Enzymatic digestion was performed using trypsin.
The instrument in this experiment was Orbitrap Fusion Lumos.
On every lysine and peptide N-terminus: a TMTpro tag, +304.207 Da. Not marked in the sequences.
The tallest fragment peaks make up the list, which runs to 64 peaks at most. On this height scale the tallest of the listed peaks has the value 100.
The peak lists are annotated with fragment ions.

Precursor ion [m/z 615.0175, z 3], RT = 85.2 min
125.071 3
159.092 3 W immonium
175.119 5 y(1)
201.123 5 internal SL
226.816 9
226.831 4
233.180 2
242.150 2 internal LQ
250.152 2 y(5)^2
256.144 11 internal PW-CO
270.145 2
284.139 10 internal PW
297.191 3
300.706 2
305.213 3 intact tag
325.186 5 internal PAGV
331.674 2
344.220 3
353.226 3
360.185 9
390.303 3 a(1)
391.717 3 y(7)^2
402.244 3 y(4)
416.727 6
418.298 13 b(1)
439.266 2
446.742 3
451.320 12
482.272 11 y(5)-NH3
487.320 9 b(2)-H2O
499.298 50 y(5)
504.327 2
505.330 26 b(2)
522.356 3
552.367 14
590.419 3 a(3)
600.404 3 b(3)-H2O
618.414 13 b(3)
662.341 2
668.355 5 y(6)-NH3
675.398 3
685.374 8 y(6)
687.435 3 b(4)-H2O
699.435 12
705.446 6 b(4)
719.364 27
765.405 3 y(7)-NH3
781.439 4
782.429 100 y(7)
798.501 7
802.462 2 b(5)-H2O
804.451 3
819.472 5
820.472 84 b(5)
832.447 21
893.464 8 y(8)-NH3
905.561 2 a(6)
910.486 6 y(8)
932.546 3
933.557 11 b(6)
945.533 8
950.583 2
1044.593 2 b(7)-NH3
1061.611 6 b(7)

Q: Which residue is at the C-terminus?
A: R = arginine.

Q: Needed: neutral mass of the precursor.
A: The m/z less the proton mass (1.00728), all multiplied by 3, is 1842.031 Da.

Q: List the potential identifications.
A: LSLSDLQPWPAGVR
Estimated confidence: high, 99%
Other possibilities: none in contention
Likely also present: ADGNGLLVVFTK (3+), giving y(1) 451.320, y(2) 552.367, b(4) 662.341, y(3) 699.435, b(5) 719.364, y(4) 798.501, b(6) 832.447, b(7) 945.533